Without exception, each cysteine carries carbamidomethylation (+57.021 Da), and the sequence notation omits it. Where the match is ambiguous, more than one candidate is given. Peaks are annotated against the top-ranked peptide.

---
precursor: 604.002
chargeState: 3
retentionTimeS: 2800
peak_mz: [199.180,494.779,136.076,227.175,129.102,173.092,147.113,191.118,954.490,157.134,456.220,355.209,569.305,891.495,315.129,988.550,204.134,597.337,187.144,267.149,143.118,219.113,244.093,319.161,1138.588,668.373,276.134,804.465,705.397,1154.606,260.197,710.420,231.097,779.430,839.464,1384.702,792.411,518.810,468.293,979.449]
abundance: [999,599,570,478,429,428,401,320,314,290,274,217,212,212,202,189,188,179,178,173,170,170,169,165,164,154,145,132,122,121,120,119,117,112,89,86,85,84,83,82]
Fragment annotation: 147.113 y(1) +K, 204.134 y(2) +G, 319.161 y(3) +D, 456.220 y(4) +H, 569.305 y(5) +L, 668.373 y(6) +V, 1138.588 y(10), 792.411 y(14)^2, 227.175 b(2) +II, 129.102 y(1)-H2O, 199.180 a(2)
Likeliest peptide: IIVAFQDQNIVLHDGK
Est. probability: 0.99
PTMs: none
Chemical formula: C82H132N22O24
Share of listed intensity explained: 38%
Cleavages seen: 8 of 15
Protein: VWFD domain-containing protein (A0A8C2NQE2)
Order not shown by the fragments: V3-Q6, D7-I10

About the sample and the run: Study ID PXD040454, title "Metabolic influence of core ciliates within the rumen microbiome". Sample source (organism): Capra hircus. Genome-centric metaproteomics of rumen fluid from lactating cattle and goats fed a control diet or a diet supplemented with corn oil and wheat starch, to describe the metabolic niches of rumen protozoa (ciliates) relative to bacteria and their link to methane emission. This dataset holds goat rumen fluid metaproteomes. The sample: material: rumen fluid. Protein cleavage by trypsin. Spectra from Q Exactive HF.